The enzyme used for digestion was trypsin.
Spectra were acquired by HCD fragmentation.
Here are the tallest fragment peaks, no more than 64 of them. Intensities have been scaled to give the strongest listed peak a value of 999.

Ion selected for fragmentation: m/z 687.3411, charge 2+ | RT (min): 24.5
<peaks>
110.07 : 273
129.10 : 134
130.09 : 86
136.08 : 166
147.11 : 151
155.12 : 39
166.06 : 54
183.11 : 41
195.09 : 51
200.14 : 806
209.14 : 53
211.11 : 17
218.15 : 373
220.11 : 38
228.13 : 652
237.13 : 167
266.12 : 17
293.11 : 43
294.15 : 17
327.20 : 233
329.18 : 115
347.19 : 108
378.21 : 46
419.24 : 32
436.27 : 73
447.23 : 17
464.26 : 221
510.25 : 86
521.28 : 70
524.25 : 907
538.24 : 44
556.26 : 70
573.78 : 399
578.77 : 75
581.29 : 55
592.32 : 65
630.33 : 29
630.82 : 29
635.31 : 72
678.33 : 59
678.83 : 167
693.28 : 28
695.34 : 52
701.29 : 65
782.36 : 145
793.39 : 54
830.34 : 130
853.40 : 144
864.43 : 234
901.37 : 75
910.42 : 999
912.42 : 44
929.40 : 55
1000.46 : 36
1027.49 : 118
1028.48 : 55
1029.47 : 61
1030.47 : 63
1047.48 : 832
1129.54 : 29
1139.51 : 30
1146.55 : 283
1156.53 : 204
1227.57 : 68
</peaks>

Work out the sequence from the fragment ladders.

The precursor's neutral mass is 1372.668 Da, given m/z 687.3411 and charge 2+.

y ions: C-terminus first, starting mass water plus a proton (19.018):
y1 147.11: +128.09 = K
y2 218.15: +71.04 = A
y3 347.19: +129.04 = E
y4 510.25: +163.06 = Y
y5 581.29: +71.04 = A
y6 695.34: +114.05 = N
y7 782.36: +87.02 = S
y8 853.40: +71.04 = A
y9 910.42: +57.02 = G
y10 1047.48: +137.06 = H
y11 1146.55: +99.07 = V
Spacing between the final y ion and MH+: 227.12 = perhaps A + R, or L/I + N, or Q + V (order unknown)

The b-ion series, read from the N-terminus, with a start of 1.007 (one proton):
b2 228.13: +227.12 = perhaps A + R, or L/I + N, or Q + V (order unknown)
b3 327.20: +99.07 = V
b4 464.26: +137.06 = H
b5 521.28: +57.02 = G
b6 592.32: +71.04 = A
b8 793.39: +201.07 = perhaps N + S (order unknown)
b9 864.43: +71.04 = A
b10 1027.49: +163.06 = Y
b11 1156.53: +129.04 = E
b12 1227.57: +71.04 = A
Last b ion to whole peptide (MH+, less water): 128.09 = K

That gives (227.12 Da)VHGASNAYEAK; these steps do not settle the rest.

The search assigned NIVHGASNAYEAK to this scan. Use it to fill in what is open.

- NI: calculated 227.127, observed 227.12
Its calculated mass is 1372.674 Da, and the precursor gives 1372.668.

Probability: 0.99
Marked peaks: 110.07 = H immonium, 129.10 = y1-H2O+, 130.09 = y1-NH3+, 136.08 = Y immonium, 147.11 = y1+, 195.09 = int. HG, 200.14 = a2+, 209.14 = int. VH-CO, 211.11 = b2-NH3+, 218.15 = y2+, 228.13 = b2+, 237.13 = int. VH, 266.12 = int. HGA, 293.11 = int. YE, 294.15 = int. VHG, 327.20 = b3+, 329.18 = y3-H2O+, 347.19 = y3+, 436.27 = a4+, 447.23 = b4-NH3+, 464.26 = b4+, 510.25 = y4+, 521.28 = b5+, 524.25 = y10++, 573.78 = y11++, 578.77 = b11++, 581.29 = y5+, 592.32 = b6+, 630.33 = y12++, 678.33 = precursor-H2O++, 678.83 = precursor-NH3++, 695.34 = y6+, 782.36 = y7+, 793.39 = b8+, 853.40 = y8+, 864.43 = b9+, 910.42 = y9+, 1027.49 = b10+, 1029.47 = y10-H2O+, 1030.47 = y10-NH3+, 1047.48 = y10+, 1139.51 = b11-NH3+, 1146.55 = y11+, 1156.53 = b11+, 1227.57 = b12+